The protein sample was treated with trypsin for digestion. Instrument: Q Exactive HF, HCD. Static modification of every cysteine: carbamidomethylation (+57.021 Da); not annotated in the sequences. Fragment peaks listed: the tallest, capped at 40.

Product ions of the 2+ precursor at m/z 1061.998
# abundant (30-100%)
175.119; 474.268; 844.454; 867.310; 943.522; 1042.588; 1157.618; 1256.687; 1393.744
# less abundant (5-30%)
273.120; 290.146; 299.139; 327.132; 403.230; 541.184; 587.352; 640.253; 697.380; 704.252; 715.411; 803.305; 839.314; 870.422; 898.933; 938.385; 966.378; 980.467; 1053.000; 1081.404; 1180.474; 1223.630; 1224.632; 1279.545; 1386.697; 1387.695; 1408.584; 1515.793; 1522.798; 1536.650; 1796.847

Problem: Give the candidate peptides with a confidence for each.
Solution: YYGGCEHVDVVEQIAIDR 99%

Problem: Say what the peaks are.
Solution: y1+ at 175.119 | y2-NH3+ at 273.120 | y2+ at 290.146 | a2+ at 299.139 | b2+ at 327.132 | y3+ at 403.230 | y4+ at 474.268 | y5+ at 587.352 | y12++ at 697.380 | y6+ at 715.411 | a7+ at 839.314 | y7+ at 844.454 | b7+ at 867.310 | y15++ at 870.422 | y16++ at 898.933 | a8+ at 938.385 | y8+ at 943.522 | b8+ at 966.378 | y17++ at 980.467 | y9+ at 1042.588 | prec-H2O++ at 1053.000 | b9+ at 1081.404 | y10+ at 1157.618 | b10+ at 1180.474 | y11+ at 1256.687 | b11+ at 1279.545 | y12+ at 1393.744 | b12+ at 1408.584 | y13+ at 1522.798 | b13+ at 1536.650 | y16+ at 1796.847